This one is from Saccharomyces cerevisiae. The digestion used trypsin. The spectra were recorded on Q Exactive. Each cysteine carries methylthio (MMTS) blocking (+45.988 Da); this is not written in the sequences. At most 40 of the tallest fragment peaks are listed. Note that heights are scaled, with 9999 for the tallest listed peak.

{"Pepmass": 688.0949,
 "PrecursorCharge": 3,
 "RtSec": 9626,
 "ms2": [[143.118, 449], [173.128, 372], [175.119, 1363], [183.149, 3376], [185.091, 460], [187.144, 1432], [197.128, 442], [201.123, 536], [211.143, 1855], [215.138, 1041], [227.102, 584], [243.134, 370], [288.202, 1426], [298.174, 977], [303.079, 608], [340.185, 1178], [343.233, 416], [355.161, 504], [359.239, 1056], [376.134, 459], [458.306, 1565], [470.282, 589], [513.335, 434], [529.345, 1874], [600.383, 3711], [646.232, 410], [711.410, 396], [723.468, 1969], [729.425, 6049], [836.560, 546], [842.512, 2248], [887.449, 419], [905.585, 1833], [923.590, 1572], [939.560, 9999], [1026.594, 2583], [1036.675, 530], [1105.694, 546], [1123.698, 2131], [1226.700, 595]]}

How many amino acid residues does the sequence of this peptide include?
Length: 20 residues.

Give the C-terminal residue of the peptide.
Arginine, symbol R.

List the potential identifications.
  KTILGPILSLSPIEAAVAIR, 0.99

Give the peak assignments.
internal LS-CO at 173.128, y1 at 175.119, internal PI-CO at 183.149, internal SP at 185.091, internal TI-CO at 187.144, internal TI-H2O at 197.128, internal LS at 201.123, internal PI at 211.143, internal TI at 215.138, internal IE at 243.134, y2 at 288.202, internal LSP at 298.174, internal PIE at 340.185, b3 at 343.233, y3 at 359.239, y4 at 458.306, y9 2+ at 470.282, b5 at 513.335, y5 at 529.345, y6 at 600.383, y7-H2O at 711.410, b7 at 723.468, y7 at 729.425, b8 at 836.560, y8 at 842.512, b9-H2O at 905.585, b9 at 923.590, y9 at 939.560, y10 at 1026.594, b10 at 1036.675, b11-H2O at 1105.694, b11 at 1123.698, y12 at 1226.700